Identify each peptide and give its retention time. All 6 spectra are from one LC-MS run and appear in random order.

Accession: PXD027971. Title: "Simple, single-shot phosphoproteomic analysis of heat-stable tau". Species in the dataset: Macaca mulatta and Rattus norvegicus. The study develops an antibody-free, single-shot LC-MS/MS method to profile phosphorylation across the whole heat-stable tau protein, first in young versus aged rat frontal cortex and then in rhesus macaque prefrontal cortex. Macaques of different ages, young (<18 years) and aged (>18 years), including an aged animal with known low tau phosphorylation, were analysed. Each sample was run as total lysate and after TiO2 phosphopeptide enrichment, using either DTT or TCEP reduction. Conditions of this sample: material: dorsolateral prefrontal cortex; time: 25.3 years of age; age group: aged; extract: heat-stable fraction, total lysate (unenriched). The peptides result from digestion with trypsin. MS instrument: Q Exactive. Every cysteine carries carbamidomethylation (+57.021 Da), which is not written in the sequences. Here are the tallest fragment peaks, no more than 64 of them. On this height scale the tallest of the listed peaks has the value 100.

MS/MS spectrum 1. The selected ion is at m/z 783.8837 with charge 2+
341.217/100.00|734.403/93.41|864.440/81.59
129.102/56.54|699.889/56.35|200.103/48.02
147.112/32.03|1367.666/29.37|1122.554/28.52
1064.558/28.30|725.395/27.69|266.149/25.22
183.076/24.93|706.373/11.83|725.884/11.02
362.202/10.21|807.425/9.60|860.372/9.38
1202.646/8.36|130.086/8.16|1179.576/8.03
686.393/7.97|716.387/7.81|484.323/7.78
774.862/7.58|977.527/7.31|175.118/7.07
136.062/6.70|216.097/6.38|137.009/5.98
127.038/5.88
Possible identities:
#1 AQSTDSLGTSGSLQSK (0.99)
What each peak is: 147.112 y1, 362.202 y3, 706.373 y7, 807.425 y8, 864.440 y9, 977.527 y10, 1064.558 y11, 1179.576 y12, 1367.666 y14, 200.103 b2, 129.102 y1-H2O, 130.086 y1-NH3, 183.076 b2-NH3
RT (min): 47.0

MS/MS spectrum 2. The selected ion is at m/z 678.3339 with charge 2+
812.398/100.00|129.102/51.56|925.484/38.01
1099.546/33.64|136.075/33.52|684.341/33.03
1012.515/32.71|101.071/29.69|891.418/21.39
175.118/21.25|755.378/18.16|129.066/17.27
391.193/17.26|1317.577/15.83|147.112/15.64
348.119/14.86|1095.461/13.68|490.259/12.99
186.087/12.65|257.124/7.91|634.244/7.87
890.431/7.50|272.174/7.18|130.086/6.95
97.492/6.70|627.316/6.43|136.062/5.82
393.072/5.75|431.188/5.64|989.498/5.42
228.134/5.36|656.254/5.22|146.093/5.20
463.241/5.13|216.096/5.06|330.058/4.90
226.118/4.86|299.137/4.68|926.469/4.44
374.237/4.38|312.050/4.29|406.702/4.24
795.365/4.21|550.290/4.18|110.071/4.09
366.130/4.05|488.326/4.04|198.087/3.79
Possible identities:
#1 AGQSSLGAGHVSER (0.99)
What each peak is: 175.118 y1, 391.193 y3, 490.259 y4, 627.316 y5, 684.341 y6, 755.378 y7, 812.398 y8, 406.702 y8^2, 925.484 y9, 463.241 y9^2, 1012.515 y10, 1099.546 y11, 129.066 b2, 257.124 b3, 431.188 b5, 101.071 a2, 186.087 int GQ, 198.087 int QS-H2O, 216.096 int QS, 110.071 imm(H)
RT (min): 39.6

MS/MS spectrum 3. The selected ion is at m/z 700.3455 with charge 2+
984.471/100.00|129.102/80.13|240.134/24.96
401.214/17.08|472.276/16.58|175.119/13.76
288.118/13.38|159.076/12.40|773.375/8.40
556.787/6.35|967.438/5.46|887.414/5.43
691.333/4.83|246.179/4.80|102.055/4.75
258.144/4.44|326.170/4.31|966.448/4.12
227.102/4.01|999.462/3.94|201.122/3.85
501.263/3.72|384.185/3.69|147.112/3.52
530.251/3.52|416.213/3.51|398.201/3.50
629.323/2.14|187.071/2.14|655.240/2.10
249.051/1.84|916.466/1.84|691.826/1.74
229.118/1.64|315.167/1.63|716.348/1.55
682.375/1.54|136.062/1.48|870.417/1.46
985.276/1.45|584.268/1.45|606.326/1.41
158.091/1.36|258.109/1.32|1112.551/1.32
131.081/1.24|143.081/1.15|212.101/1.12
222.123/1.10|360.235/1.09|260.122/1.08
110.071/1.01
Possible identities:
#1 TGEKPNGSVEPER (0.99)
What each peak is: 175.119 y1, 401.214 y3, 530.251 y4, 629.323 y5, 716.348 y6, 773.375 y7, 887.414 y8, 984.471 y9, 1112.551 y10, 556.787 y10^2, 159.076 b2, 288.118 b3, 416.213 b4, 870.417 b9, 999.462 b10, 158.091 y1-NH3, 384.185 y3-NH3, 966.448 y9-H2O, 967.438 y9-NH3, 398.201 b4-H2O, 131.081 a2, 260.122 a3, 691.333 precursor-H2O^2, 691.826 precursor-NH3^2, 187.071 int GE, 201.122 int VE-CO, 212.101 int PN, 227.102 int EP, 229.118 int VE, 240.134 int EK-H2O, 258.144 int EK, 315.167 int GEK, 326.170 int VEP, 584.268 int PNGSVE, 102.055 imm(E)
RT (min): 32.7

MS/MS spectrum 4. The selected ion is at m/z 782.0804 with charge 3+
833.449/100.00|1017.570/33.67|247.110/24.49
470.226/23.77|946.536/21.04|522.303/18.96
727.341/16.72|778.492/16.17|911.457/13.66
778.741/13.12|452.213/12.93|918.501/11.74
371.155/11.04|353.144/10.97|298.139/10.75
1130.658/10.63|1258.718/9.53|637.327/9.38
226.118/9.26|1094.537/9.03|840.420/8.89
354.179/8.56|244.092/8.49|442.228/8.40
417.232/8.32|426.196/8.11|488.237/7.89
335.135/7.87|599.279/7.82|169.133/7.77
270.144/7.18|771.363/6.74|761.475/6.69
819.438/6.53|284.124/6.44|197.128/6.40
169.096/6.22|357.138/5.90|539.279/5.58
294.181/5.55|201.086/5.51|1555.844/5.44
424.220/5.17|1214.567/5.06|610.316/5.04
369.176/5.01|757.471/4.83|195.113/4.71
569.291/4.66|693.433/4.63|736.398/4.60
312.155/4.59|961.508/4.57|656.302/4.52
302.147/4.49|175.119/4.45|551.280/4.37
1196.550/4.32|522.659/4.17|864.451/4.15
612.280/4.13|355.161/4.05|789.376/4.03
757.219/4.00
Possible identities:
#1 EATSVPGFPAEGAIALPVDFLSR (0.99)
What each peak is: 175.119 y1, 522.303 y4, 637.327 y5, 736.398 y6, 833.449 y7, 417.232 y7^2, 946.536 y8, 1017.570 y9, 1130.658 y10, 1258.718 y12, 1555.844 y15, 201.086 b2, 488.237 b5, 789.376 b8, 1214.567 b13, 284.124 b3-H2O, 371.155 b4-H2O, 470.226 b5-H2O, 771.363 b8-H2O, 1196.550 b13-H2O, 169.096 int PA, 169.133 int VP-CO, 197.128 int VP, 298.139 int PAE, 302.147 int PGF, 312.155 int PVD, 355.161 int PAEG, 426.196 int PAEGA, 539.279 int PAEGAI, 599.279 int PGFPAE
RT (min): 163.0

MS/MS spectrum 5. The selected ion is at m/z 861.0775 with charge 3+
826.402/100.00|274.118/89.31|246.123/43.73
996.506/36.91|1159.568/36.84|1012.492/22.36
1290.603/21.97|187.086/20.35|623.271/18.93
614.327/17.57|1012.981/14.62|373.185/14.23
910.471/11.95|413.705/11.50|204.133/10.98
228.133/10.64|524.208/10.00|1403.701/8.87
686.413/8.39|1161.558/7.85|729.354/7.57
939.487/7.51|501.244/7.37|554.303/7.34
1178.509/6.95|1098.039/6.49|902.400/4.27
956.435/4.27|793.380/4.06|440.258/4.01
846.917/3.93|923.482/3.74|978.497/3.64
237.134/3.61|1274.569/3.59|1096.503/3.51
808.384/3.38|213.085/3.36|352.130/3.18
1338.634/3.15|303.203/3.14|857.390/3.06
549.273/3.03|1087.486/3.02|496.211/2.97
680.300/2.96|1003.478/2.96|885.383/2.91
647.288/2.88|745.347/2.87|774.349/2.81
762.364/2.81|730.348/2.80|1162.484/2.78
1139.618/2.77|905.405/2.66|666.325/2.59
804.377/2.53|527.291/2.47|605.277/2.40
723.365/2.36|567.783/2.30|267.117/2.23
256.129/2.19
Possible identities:
#1 SWVQFNSNSQLMYGLPDSSHVGK (0.99)
What each peak is: 204.133 y2, 303.203 y3, 440.258 y4, 527.291 y5, 614.327 y6, 729.354 y7, 826.402 y8, 413.705 y8^2, 939.487 y9, 996.506 y10, 1159.568 y11, 1290.603 y12, 1403.701 y13, 274.118 b2, 373.185 b3, 501.244 b4, 762.364 b6, 1178.509 b10, 808.384 y8-H2O, 978.497 y10-H2O, 1096.503 y20-NH3^2, 1274.569 b11-NH3, 246.123 a2, 213.085 int PD, 228.133 int VQ, 237.134 int HV, 352.130 int MYG, 524.208 int PDSSH
RT (min): 141.0

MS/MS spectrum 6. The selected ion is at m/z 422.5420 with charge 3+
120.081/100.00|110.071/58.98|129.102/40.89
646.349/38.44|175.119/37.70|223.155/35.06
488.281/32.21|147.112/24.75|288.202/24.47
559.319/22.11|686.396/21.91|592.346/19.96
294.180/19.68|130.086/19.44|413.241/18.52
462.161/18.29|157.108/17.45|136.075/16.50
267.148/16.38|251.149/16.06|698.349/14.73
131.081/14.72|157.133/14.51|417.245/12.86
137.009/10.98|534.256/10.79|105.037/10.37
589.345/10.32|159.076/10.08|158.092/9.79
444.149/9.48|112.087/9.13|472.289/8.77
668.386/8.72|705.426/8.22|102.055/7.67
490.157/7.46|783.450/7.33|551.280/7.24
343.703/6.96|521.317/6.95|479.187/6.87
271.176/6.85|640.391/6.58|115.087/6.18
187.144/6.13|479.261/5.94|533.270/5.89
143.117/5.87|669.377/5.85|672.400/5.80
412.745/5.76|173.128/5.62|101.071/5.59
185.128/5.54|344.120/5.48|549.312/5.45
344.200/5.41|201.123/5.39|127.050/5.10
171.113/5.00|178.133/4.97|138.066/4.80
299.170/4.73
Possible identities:
#1 DGNGYISAAELR (0.99)
What each peak is: 175.119 y1, 288.202 y2, 417.245 y3, 488.281 y4, 559.319 y5, 646.349 y6, 344.120 b4, 157.108 y1-H2O, 158.092 y1-NH3, 271.176 y2-NH3, 490.157 b5-NH3, 102.055 imm(E), 112.087 imm(R-NH3), 136.075 imm(Y)
Another precursor seems to contribute: HILANFK, charge 2, m/z 421.75; its peaks: 147.112 y1, 251.149 b2, 294.180 y2, 479.261 y4, 549.312 b5, 592.346 y5, 705.426 y6
RT (min): 89.4